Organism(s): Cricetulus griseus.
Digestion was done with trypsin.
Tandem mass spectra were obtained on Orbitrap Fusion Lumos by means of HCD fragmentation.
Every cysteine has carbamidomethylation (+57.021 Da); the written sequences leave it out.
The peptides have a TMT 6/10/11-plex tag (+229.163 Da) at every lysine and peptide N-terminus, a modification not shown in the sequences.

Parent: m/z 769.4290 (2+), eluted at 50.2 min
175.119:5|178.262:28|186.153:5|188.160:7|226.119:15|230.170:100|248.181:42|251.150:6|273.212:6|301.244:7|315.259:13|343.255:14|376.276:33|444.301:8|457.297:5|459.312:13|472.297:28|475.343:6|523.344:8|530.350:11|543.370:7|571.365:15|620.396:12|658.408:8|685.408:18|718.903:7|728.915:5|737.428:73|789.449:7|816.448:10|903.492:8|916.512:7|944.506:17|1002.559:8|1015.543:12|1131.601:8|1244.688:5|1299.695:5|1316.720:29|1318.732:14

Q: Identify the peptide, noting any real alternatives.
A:
1. LEVNMQAM[Oxidation]K	0.99

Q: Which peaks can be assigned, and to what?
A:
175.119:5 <none>|178.262:28 <none>|186.153:5 <none>|188.160:7 <none>|226.119:15 <none>|230.170:100 <whole tag>|248.181:42 <none>|251.150:6 <none>|273.212:6 <none>|301.244:7 <none>|315.259:13 <a1>|343.255:14 <b1>|376.276:33 <y1>|444.301:8 <a2>|457.297:5 <none>|459.312:13 <y2-CH4SO>|472.297:28 <b2>|475.343:6 <none>|523.344:8 <none>|530.350:11 <y3-CH4SO>|543.370:7 <a3>|571.365:15 <b3>|620.396:12 <none>|658.408:8 <y4-CH4SO>|685.408:18 <b4>|718.903:7 <none>|728.915:5 <none>|737.428:73 <parent-CH4SO++>|789.449:7 <y5-CH4SO>|816.448:10 <b5>|903.492:8 <y6-CH4SO>|916.512:7 <a6>|944.506:17 <b6>|1002.559:8 <y7-CH4SO>|1015.543:12 <b7>|1131.601:8 <y8-CH4SO>|1244.688:5 <none>|1299.695:5 <none>|1316.720:29 <none>|1318.732:14 <none>

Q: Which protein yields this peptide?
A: Myosin-10 (Myh10, A0A8C2MF92), residues 1596 to 1604.

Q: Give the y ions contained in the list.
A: y1.